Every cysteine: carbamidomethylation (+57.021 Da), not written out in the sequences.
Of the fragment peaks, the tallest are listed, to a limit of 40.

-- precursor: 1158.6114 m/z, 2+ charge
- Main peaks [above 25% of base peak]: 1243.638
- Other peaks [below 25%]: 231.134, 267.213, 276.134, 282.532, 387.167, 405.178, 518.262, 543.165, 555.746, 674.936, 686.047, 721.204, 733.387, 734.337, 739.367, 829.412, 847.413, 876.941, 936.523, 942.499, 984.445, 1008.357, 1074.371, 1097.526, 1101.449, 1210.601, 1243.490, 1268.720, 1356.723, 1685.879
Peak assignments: 733.387 (y(6)+) | 1243.638 (y(11)+) | 1356.723 (y(12)+) | 1685.879 (y(15)+) | 405.178 (b(3)+) | 518.262 (b(4)+) | 847.413 (b(7)+) | 387.167 (b(3)-H2O+) | 829.412 (b(7)-H2O+) | 942.499 (b(8)-H2O+) | 276.134 (int FQ)
Top candidate: EFQIIDTLLPGLQDEVMNIK (0.90)
Modifications: none; Monoisotopic mass: 2315.2083 Da; Error: -0.0 ppm; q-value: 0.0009; Stretches of unproven order: E1-Q3, D6-T7, P10-D14, E15-K20

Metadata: The sample under study is from Saccharomyces cerevisiae. The protease used was trypsin. Data were collected on Orbitrap Fusion Lumos. Processing: isotope clusters collapsed and converted to charge 1; other peaks left as measured.